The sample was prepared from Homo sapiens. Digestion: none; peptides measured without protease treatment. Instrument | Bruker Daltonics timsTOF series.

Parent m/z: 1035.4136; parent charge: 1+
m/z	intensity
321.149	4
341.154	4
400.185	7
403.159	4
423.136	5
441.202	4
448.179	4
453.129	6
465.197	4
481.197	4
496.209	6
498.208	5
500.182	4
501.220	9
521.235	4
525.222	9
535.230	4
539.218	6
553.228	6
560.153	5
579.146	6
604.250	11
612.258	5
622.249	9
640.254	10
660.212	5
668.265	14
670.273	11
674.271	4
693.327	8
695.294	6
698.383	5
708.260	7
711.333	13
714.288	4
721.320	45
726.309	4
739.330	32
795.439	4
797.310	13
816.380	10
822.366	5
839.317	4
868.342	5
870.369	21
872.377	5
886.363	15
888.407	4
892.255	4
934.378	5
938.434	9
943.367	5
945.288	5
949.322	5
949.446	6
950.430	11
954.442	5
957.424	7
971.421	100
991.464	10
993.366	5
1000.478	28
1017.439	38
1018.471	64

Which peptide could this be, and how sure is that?
THEQGSVM[Oxidation]M
Estimated confidence: high

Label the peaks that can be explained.
668.265 y6 | 797.310 y7 | 934.378 y8 | 496.209 b4 | 553.228 b5 | 640.254 b6 | 739.330 b7 | 886.363 b8 | 870.369 y8-CH4SO | 622.249 b6-H2O | 721.320 b7-H2O | 822.366 b8-CH4SO | 868.342 b8-H2O | 612.258 a6 | 711.333 a7 | 971.421 precursor-CH4SO